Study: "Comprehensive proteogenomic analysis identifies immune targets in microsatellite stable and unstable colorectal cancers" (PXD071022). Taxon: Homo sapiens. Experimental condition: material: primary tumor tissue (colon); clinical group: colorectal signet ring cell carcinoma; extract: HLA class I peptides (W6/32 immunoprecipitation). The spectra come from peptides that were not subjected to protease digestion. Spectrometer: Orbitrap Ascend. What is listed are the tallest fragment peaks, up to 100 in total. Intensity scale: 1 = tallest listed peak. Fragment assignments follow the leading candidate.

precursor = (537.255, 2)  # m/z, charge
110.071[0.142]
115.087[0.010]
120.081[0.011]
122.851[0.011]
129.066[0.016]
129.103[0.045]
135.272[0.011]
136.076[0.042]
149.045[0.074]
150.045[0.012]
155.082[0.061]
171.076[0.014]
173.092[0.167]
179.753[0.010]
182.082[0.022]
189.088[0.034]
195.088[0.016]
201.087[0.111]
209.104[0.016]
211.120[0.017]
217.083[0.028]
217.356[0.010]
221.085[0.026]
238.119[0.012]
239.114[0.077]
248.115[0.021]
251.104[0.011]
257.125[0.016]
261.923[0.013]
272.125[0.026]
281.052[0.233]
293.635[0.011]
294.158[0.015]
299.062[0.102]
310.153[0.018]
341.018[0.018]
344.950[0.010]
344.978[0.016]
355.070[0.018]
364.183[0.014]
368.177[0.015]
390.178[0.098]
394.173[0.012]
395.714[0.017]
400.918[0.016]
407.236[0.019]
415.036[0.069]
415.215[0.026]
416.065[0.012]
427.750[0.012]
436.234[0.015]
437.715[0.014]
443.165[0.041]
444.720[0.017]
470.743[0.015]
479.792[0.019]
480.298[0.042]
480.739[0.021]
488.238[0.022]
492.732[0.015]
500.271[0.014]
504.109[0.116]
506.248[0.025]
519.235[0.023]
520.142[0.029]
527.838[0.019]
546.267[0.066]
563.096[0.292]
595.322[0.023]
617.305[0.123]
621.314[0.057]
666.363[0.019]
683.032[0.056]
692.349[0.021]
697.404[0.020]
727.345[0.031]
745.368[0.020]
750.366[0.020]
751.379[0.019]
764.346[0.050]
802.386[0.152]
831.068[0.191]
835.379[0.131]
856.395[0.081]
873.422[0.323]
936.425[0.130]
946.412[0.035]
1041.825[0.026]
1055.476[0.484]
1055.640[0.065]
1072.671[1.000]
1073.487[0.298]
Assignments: 110.071 -> immonium H, 136.076 -> immonium Y, 173.092 -> a2, 182.082 -> y1, 201.087 -> b2, 257.125 -> int. AGQ, 272.125 -> b3, 294.158 -> int. GVH, 390.178 -> y3, 437.715 -> b10-H2O++, 492.732 -> y10-H2O++, 546.267 -> y5, 617.305 -> y6, 745.368 -> y7, 802.386 -> y8, 856.395 -> y9-NH3, 873.422 -> y9
Candidate: AEAGQAGVHAY
Estimated confidence: 99%
Close rivals: none
Modified residues: none
Elemental formula: C46H68N14O16
Monoisotopic mass: 1072.4938 Da
Explained intensity: 24%
Backbone bonds with an ion: 7 of 10
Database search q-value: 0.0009
Observed mass: 1072.495 Da